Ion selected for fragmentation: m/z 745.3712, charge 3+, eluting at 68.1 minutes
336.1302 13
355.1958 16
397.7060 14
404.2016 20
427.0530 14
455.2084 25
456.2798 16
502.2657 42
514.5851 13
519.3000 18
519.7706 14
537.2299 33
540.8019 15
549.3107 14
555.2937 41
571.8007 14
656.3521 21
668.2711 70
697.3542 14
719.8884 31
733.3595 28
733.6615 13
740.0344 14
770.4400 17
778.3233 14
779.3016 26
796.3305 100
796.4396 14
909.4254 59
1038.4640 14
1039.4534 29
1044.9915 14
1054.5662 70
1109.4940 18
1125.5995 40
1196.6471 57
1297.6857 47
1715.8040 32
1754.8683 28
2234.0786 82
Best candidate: KNYLHIGIDAAELQMGDSMK (confidence 99%)
Chemical formula: C96H156N26O31S2
Calculated mass: 2233.0871 Da
Matched intensity: 68%
Bond coverage: 10 of 19
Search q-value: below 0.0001
Precursor neutral mass: 2233.092 Da
Interpreted peaks:
- y8++, 455.2084
- b4-NH3, 502.2657
- b4, 519.3000
- y5, 537.2299
- b5, 656.3521
- y6, 668.2711
- b13++, 719.8884
- y7-H2O, 778.3233
- y7-NH3, 779.3016
- y7, 796.3305
- y8, 909.4254
- y9, 1038.4640
- y19-NH3++, 1044.9915
- b9, 1054.5662
- y10, 1109.4940
- b10, 1125.5995
- b11, 1196.6471
- y16, 1715.8040
- b16, 1754.8683
- prec, 2234.0786

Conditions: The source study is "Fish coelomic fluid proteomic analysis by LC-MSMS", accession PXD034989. The peptides come from proteins digested with trypsin. Acquisition was done on timsTOF Pro.